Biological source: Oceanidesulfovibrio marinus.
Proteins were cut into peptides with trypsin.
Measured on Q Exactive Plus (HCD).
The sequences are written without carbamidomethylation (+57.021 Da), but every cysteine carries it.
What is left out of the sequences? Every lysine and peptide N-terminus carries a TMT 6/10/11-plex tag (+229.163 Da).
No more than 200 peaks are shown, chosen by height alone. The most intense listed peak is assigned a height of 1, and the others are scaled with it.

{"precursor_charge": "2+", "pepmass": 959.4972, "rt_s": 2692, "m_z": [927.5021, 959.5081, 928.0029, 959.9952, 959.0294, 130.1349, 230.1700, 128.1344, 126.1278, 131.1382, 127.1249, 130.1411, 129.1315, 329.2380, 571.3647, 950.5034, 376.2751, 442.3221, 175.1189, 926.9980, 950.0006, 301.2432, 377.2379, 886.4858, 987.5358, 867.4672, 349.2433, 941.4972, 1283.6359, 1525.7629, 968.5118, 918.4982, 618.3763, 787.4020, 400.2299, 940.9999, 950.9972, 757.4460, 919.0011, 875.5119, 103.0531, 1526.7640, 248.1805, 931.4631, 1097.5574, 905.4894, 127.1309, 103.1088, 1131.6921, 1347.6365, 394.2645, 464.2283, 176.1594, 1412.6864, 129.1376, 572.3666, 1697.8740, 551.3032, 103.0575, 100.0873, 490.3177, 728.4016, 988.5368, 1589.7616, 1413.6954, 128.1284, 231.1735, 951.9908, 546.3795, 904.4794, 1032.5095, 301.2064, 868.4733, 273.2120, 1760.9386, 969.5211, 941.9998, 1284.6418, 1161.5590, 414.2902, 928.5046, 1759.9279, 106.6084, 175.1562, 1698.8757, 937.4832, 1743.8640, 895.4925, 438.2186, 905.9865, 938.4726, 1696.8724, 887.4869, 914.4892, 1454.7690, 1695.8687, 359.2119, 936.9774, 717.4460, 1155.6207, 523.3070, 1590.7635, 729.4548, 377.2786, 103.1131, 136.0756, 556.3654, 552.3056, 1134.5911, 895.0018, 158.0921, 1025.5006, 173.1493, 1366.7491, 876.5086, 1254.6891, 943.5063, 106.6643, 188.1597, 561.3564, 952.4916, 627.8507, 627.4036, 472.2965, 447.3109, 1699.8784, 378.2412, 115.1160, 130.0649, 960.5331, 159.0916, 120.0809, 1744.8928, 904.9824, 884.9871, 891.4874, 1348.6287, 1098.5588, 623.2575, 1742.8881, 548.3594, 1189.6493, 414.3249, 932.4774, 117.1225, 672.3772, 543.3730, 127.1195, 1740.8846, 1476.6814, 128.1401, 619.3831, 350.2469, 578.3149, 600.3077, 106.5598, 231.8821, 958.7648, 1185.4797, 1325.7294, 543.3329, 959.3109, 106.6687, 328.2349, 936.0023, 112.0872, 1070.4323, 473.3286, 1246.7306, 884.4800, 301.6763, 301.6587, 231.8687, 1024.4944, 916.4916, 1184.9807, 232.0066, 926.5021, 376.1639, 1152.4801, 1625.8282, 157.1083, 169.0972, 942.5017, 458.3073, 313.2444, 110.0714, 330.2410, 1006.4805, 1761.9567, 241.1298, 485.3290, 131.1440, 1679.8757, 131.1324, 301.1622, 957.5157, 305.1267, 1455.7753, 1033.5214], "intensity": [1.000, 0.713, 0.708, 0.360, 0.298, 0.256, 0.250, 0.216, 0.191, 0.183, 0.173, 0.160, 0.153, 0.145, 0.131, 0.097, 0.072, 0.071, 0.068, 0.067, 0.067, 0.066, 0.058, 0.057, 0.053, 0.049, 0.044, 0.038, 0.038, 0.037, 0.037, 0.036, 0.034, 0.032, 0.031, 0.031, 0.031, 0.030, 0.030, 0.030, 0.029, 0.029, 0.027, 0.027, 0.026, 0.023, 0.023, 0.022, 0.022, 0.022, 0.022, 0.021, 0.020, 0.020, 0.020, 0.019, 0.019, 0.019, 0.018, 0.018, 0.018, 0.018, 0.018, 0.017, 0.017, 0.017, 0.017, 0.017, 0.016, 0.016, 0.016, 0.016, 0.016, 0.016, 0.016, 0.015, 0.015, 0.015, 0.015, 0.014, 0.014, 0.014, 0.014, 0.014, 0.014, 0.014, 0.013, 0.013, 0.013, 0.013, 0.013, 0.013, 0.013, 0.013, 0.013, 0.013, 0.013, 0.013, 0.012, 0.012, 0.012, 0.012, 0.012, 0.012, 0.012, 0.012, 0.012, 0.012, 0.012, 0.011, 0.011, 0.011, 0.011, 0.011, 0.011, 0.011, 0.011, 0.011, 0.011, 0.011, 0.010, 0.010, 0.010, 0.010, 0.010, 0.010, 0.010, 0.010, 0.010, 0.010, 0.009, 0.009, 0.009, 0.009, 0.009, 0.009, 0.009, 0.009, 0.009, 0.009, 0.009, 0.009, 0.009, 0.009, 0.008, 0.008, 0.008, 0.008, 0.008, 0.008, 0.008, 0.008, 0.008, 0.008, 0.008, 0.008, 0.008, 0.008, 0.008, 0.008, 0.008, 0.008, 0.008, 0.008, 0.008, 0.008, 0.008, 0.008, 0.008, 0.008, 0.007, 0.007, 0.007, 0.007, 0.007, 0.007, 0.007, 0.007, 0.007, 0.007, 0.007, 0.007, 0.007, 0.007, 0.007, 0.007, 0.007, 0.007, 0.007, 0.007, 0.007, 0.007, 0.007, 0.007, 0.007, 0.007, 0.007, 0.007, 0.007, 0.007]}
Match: VLEWETPAVAEAAM[+15.9949]R (90%)
Formula: C82[13C]4H137N20[15N]O26S
Calculated monoisotopic mass: 1916.9869 Da
Intensity explained: 60%
Bond coverage: 11 of 14
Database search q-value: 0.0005
Annotated peaks: 112.09 immonium R-17, 126.13 reporter ion, 127.12 reporter ion, 127.12 reporter ion, 127.13 reporter ion, 128.13 reporter ion, 128.13 reporter ion, 128.14 reporter ion, 129.13 reporter ion, 129.14 reporter ion, 130.13 reporter ion, 130.14 reporter ion, 131.13 reporter ion, 131.14 reporter ion, 131.14 reporter ion, 157.11 y1-18, 158.09 y1-17, 159.09 immonium W, 175.12 y1, 230.17 cleaved tag, 231.17 cleaved tag iso1, 301.24 a1, 305.13 y2-17, 329.24 b1, 330.24 b1 iso1, 376.16 y3-17, 400.23 y4-64, 414.32 a2, 442.32 b2, 464.23 y4, 543.37 a3, 571.36 b3, 572.37 b3 iso1, 600.31 y6-64, 757.45 b4, 867.47 y9-64, 868.47 y9-64 iso1, 886.49 b5, 887.49 b5 iso1, 927.50 prec-64^2, 928.00 prec-64^2 iso1, 928.50 prec-64^2 iso2, 931.46 y9, 950.50 prec-18^2, 951.00 prec-18^2 iso1, 968.51 y10-64, 969.52 y10-64 iso1, 987.54 b6, 988.54 b6 iso1, 1032.51 y10, 1033.52 y10 iso1, 1097.56 y11-64, 1098.56 y11-64 iso1, 1155.62 b8, 1161.56 y11, 1254.69 b9, 1283.64 y12-64, 1284.64 y12-64 iso1, 1325.73 b10, 1347.64 y12, 1348.63 y12 iso1, 1412.69 y13-64, 1413.70 y13-64 iso1, 1454.77 b11, 1455.78 b11 iso1, 1476.68 y13, 1525.76 y14-64, 1526.76 y14-64 iso1, 1589.76 y14, 1590.76 y14 iso1, 1679.88 b14-64, 1743.86 b14